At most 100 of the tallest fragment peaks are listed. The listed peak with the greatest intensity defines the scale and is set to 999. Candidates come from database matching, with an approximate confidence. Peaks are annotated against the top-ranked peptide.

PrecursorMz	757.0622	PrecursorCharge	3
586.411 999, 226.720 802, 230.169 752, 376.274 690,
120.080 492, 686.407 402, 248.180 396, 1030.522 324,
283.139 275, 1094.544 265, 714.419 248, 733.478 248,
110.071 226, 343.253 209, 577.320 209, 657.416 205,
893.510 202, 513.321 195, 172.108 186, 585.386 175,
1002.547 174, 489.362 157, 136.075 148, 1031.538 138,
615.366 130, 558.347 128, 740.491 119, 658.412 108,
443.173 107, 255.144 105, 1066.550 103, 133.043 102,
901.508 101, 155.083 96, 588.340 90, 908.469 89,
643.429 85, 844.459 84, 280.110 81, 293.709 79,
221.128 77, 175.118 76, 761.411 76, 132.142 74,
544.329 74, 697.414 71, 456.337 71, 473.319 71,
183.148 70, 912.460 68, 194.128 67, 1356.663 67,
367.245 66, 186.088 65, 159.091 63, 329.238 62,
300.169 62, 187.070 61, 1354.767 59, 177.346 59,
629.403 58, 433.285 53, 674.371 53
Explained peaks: y1 (376.274) | y2 (489.362) | y3 (586.411) | y3^2 (293.709) | y4 (733.478) | y4^2 (367.245) | y5 (893.510) | b3 (577.320) | b4 (674.371) | b5 (761.411) | b6 (908.469) | b8 (1094.544) | b3-CH4SO (513.321) | b5-CH4SO (697.414) | b7-CH4SO (901.508) | a8 (1066.550) | internal PGQ (283.139) | internal PGQC(+57.02) (443.173) | imm F (120.080) | imm C(cam) (133.043) | whole tag (230.169)
Leading candidate: (+229.16)-M(+15.99)LSPSFGEPGQC(+57.02)FPLK(+229.16)
Estimated confidence: 99%
Molecular formula: C97[13C]8H163N21[15N]2O28S2
Monoisotopic mass: 2268.1688 Da
Explained intensity: 47%
Bond coverage: 10 of 15
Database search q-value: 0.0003
Residues the ladder does not order: M1-S3, G7-E8, P9-Q11

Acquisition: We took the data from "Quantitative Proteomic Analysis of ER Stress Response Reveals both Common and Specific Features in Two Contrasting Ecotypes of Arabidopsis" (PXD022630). The material is from Arabidopsis thaliana. Sample conditions: material: whole seedlings. The sample was digested using trypsin. Acquisition details: instrument Q Exactive, fragmentation HCD.